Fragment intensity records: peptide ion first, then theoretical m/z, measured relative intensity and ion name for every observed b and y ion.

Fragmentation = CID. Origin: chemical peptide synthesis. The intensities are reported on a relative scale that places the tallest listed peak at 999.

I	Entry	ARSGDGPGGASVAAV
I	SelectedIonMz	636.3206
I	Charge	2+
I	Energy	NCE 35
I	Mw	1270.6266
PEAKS
(189.123,13) (y2);(228.146,12) (b2);(260.160,38) (y3);(315.178,3) (b3)
(321.154,1) (b7^2);(359.229,14) (y4);(372.199,5) (b4);(378.175,1) (b9^2)
(413.694,8) (b10^2);(446.261,29) (y5);(457.210,11) (b11^2);(487.226,58) (b5)
(506.744,92) (b12^2);(517.298,9) (y6);(542.263,378) (b13^2);(544.247,26) (b6)
(574.320,13) (y7);(577.781,999) (b14^2);(641.300,2) (b7);(698.322,26) (b8)
(728.394,23) (y9);(755.343,36) (b9);(785.415,57) (y10);(826.380,116) (b10)
(900.442,4) (y11);(913.412,53) (b11);(957.464,3) (y12);(1012.481,238) (b12)
(1044.496,24) (y13);(1083.518,125) (b13);(1154.555,18) (b14)
//

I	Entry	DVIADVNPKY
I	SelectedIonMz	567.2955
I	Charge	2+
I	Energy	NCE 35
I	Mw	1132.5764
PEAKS
(182.081,230) (y1);(215.103,419) (b2);(310.176,56) (y2);(328.187,382) (b3)
(368.187,8) (y6^2);(399.224,224) (b4);(407.229,436) (y3);(460.248,999) (y8^2)
(476.759,343) (b9^2);(509.782,18) (y9^2);(514.251,122) (b5);(521.272,424) (y4)
(613.319,400) (b6);(620.340,171) (y5);(727.362,327) (b7);(735.367,478) (y6)
(806.404,995) (y7);(824.415,33) (b8);(919.488,788) (y8);(952.510,670) (b9)
(1018.557,2) (y9)
//

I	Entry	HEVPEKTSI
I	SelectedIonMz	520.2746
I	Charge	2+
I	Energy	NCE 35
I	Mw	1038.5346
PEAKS
(219.134,99) (y2);(232.119,2) (b4^2);(267.109,684) (b2);(296.640,1) (b5^2)
(320.182,70) (y3);(337.690,34) (y6^2);(360.687,36) (b6^2);(366.177,615) (b3)
(387.224,3) (y7^2);(411.211,234) (b7^2);(448.277,80) (y4);(451.745,6) (y8^2)
(454.727,287) (b8^2);(577.319,19) (y5);(592.273,179) (b5);(674.372,999) (y6)
(720.367,376) (b6);(773.440,897) (y7);(821.415,35) (b7);(902.483,200) (y8)
(908.447,15) (b8)
//

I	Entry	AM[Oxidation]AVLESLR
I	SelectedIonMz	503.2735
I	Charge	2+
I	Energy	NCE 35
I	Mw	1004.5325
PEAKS
(175.119,41) (y1);(219.080,299) (b2);(288.203,45) (y2);(290.117,317) (b3)
(309.184,5) (y5^2);(375.235,236) (y3);(389.185,350) (b4);(394.237,9) (y7^2)
(467.755,112) (y8^2);(617.362,885) (y5);(631.312,87) (b6);(716.430,397) (y6)
(718.344,31) (b7);(787.467,999) (y7);(831.428,22) (b8);(934.503,1) (y8)
//

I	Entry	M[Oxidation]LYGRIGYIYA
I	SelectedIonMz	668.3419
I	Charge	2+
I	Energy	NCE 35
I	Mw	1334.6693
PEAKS
(253.118,375) (y2);(261.127,57) (b2);(366.202,76) (y3);(404.213,2) (b7^2)
(424.190,88) (b3);(456.751,2) (y8^2);(481.212,4) (b4);(485.744,138) (b8^2)
(529.266,81) (y4);(538.282,25) (y9^2);(542.286,368) (b9^2);(586.287,41) (y5)
(623.818,999) (b10^2);(637.313,64) (b5);(699.371,32) (y6);(750.397,90) (b6)
(807.418,84) (b7);(855.472,15) (y7);(912.494,136) (y8);(970.482,333) (b8)
(1075.557,96) (y9);(1083.566,801) (b9)
//

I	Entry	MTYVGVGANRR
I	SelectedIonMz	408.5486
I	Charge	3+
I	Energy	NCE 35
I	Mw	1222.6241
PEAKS
(166.114,1) (y2^2);(175.119,2) (y1);(223.135,1) (y3^2);(233.095,102) (b2)
(258.654,1) (y4^2);(287.164,5) (y5^2);(331.220,18) (y2);(336.699,10) (y6^2)
(365.209,113) (y7^2);(396.159,19) (b3);(414.744,77) (y8^2);(445.263,1) (y3)
(495.227,12) (b4);(496.275,999) (y9^2);(525.263,2) (b10^2);(546.799,824) (y10^2)
(552.249,112) (b5);(651.317,1) (b6);(708.339,1) (b7);(828.480,1) (y8)
//

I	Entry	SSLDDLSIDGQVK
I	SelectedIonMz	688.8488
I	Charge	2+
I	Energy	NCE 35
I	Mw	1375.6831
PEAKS
(246.181,44) (y2);(288.155,12) (b3);(330.190,1) (y6^2);(374.240,21) (y3)
(403.182,95) (b4);(430.248,5) (y8^2);(431.261,258) (y4);(518.209,137) (b5)
(545.275,13) (y10^2);(546.288,523) (y5);(601.817,318) (y11^2);(631.293,326) (b6)
(645.333,27) (y12^2);(659.372,394) (y6);(718.325,124) (b7);(746.404,999) (y7)
(831.409,100) (b8);(859.488,245) (y8);(946.436,160) (b9);(974.515,202) (y9)
(1003.458,20) (b10);(1089.542,276) (y10);(1131.516,84) (b11);(1202.626,46) (y11)
(1230.585,156) (b12)
//

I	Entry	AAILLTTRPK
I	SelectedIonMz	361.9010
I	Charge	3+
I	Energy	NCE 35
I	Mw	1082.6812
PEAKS
(143.081,560) (b2);(147.113,9) (y1);(200.637,6) (y3^2);(244.166,19) (y2)
(256.166,242) (b3);(301.685,95) (y5^2);(369.250,34) (b4);(400.267,8) (y3)
(414.769,999) (y7^2);(420.769,7) (b8^2);(469.295,2) (b9^2);(482.334,24) (b5)
(501.314,81) (y4);(506.829,721) (y9^2);(583.381,3) (b6);(602.362,72) (y5)
(684.429,1) (b7);(715.446,37) (y6);(840.530,1) (b8)
//

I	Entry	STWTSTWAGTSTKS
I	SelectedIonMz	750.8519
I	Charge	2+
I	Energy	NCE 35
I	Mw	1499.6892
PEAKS
(234.145,67) (y2);(326.169,6) (y7^2);(335.193,64) (y3);(375.166,66) (b3)
(419.209,20) (y8^2);(422.225,244) (y4);(476.214,255) (b4);(513.249,7) (y10^2)
(523.272,143) (y5);(563.246,82) (b5);(580.294,726) (y6);(651.331,619) (y7)
(656.812,999) (y12^2);(664.294,131) (b6);(698.331,380) (b13^2);(707.336,32) (y13^2)
(837.410,461) (y8);(850.373,181) (b7);(921.410,329) (b8);(938.458,415) (y9)
(978.432,68) (b9);(1025.490,548) (y10);(1079.479,200) (b10);(1126.537,451) (y11)
(1166.511,37) (b11);(1267.559,111) (b12);(1312.617,83) (y12);(1395.654,3) (b13)
(1413.664,2) (y13)
//

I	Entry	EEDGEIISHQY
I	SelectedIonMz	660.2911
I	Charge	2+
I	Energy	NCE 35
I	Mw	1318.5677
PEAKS
(182.081,1) (y1);(259.092,37) (b2);(310.140,74) (y2);(374.119,13) (b3)
(431.141,16) (b4);(445.224,3) (y7^2);(447.199,205) (y3);(473.735,9) (y8^2)
(505.725,20) (b9^2);(531.249,26) (y9^2);(534.231,999) (y4);(560.183,89) (b5)
(569.754,107) (b10^2);(595.770,14) (y10^2);(647.315,964) (y5);(673.268,88) (b6)
(760.399,512) (y6);(786.352,159) (b7);(873.384,43) (b8);(889.441,36) (y7)
(946.463,70) (y8);(1010.443,60) (b9);(1061.490,129) (y9);(1138.501,18) (b10)
(1190.532,2) (y10)
//

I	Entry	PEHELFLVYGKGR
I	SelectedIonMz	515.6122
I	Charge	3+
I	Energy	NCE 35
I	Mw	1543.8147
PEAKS
(175.119,29) (y1);(209.132,40) (y4^2);(227.103,112) (b2);(232.140,42) (y2)
(247.106,1) (b4^2);(290.664,269) (y5^2);(303.648,17) (b5^2);(340.198,234) (y6^2)
(360.235,65) (y3);(364.162,66) (b3);(377.182,37) (b6^2);(396.740,100) (y7^2)
(417.257,430) (y4);(433.724,217) (b7^2);(470.274,62) (y8^2);(483.258,147) (b8^2)
(493.204,65) (b4);(526.816,131) (y9^2);(564.790,11) (b9^2);(580.320,710) (y5)
(591.338,344) (y10^2);(606.288,64) (b5);(657.348,21) (b11^2);(659.867,999) (y11^2)
(679.389,209) (y6);(685.859,18) (b12^2);(724.388,326) (y12^2);(753.357,163) (b6)
(792.473,60) (y7);(866.441,285) (b7);(939.541,20) (y8);(965.509,148) (b8)
(1052.625,23) (y9);(1128.572,7) (b9);(1181.668,10) (y10);(1185.594,7) (b10)
//

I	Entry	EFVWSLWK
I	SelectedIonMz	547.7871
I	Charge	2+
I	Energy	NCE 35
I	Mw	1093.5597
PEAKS
(267.158,29) (y4^2);(277.118,112) (b2);(333.192,264) (y2);(360.197,22) (y5^2)
(376.187,49) (b3);(409.732,133) (y6^2);(446.276,231) (y3);(483.266,252) (y7^2)
(533.308,999) (y4);(562.266,28) (b4);(649.298,21) (b5);(719.388,585) (y5)
(818.456,240) (y6);(948.461,40) (b7);(965.524,55) (y7)
//

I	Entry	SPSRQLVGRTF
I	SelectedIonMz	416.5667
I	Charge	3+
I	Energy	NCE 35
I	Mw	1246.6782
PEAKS
(166.086,11) (y1);(185.092,91) (b2);(212.121,1) (y3^2);(214.616,11) (b4^2)
(240.632,2) (y4^2);(267.134,6) (y2);(272.124,2) (b3);(278.646,100) (b5^2)
(290.166,160) (y5^2);(335.188,464) (b6^2);(346.708,35) (y6^2);(384.722,465) (b7^2)
(410.737,3) (y7^2);(423.235,10) (y3);(428.225,27) (b4);(480.257,987) (y4)
(488.788,40) (y8^2);(491.283,12) (b9^2);(532.304,999) (y9^2);(541.807,35) (b10^2)
(556.284,73) (b5);(579.325,531) (y5);(580.830,201) (y10^2);(669.368,156) (b6)
(692.409,44) (y6);(768.436,2) (b7);(820.468,4) (y7);(825.458,1) (b8)
//

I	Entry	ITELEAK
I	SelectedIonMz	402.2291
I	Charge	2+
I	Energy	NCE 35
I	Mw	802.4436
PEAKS
(147.113,11) (y1);(215.139,366) (b2);(218.150,140) (y2);(295.163,3) (y5^2)
(344.182,22) (b3);(345.687,18) (y6^2);(347.193,27) (y3);(457.266,21) (b4)
(460.277,99) (y4);(586.308,59) (b5);(589.319,999) (y5);(657.345,11) (b6)
(690.367,395) (y6)
//